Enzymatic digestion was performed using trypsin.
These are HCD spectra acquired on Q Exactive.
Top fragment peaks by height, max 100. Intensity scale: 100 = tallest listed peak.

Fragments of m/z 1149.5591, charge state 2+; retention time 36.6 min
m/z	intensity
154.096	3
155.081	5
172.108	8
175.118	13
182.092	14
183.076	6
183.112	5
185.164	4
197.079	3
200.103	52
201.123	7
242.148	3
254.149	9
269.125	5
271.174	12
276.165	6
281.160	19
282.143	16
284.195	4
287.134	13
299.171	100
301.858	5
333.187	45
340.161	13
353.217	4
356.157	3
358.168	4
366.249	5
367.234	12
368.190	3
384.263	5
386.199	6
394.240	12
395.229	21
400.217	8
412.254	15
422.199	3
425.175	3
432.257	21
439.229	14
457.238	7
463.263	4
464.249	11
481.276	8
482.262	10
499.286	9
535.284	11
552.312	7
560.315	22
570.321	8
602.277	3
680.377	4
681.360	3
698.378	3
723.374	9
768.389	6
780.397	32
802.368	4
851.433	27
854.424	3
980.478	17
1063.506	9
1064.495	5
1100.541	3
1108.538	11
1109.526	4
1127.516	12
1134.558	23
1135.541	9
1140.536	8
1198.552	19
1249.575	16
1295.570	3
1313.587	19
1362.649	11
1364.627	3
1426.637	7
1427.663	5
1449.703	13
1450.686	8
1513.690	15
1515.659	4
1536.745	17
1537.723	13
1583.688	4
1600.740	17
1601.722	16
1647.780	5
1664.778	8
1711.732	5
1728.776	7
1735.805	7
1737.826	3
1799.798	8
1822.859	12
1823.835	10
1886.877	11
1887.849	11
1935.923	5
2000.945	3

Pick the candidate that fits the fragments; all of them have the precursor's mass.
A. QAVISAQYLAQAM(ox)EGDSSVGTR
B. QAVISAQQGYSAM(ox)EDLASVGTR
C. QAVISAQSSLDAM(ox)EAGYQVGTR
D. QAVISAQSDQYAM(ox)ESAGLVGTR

Choice C, QAVISAQSSLDAM(ox)EAGYQVGTR.

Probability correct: 99%
Marked peaks: y(1) (175.118); y(2) (276.165); y(3) (333.187); y(4) (432.257); y(5) (560.315); y(6) (723.374); y(7) (780.397); y(8) (851.433); y(9) (980.478); y(10) (1127.516); y(11) (1198.552); y(12) (1313.587); y(13) (1426.637); y(14) (1513.690); y(15) (1600.740); y(16) (1728.776); y(17) (1799.798); y(18) (1886.877); b(2) (200.103); b(3) (299.171); b(4) (412.254); b(5) (499.286); b(6) (570.321); b(7) (698.378); b(11) (1100.541); y(12)-CH4SO (1249.575); y(12)-H2O (1295.570); y(15)-NH3 (1583.688); y(16)-CH4SO (1664.778); y(16)-NH3 (1711.732); y(18)-CH4SO (1822.859); y(19)-CH4SO (1935.923); b(2)-H2O (182.092); b(2)-NH3 (183.076); b(3)-H2O (281.160); b(3)-NH3 (282.143); b(4)-H2O (394.240); b(4)-NH3 (395.229); b(5)-H2O (481.276); b(5)-NH3 (482.262); b(6)-H2O (552.312); b(7)-H2O (680.377); b(7)-NH3 (681.360); b(8)-NH3 (768.389); b(9)-H2O (854.424); a(2) (172.108); a(3) (271.174); a(4) (384.263); prec-H2O++ (1140.536); IS-H2O internal (183.112); IS internal (201.123); SAQ-H2O internal (269.125); AVI internal (284.195); SAQ internal (287.134); QVGT internal (386.199); ISAQ internal (400.217)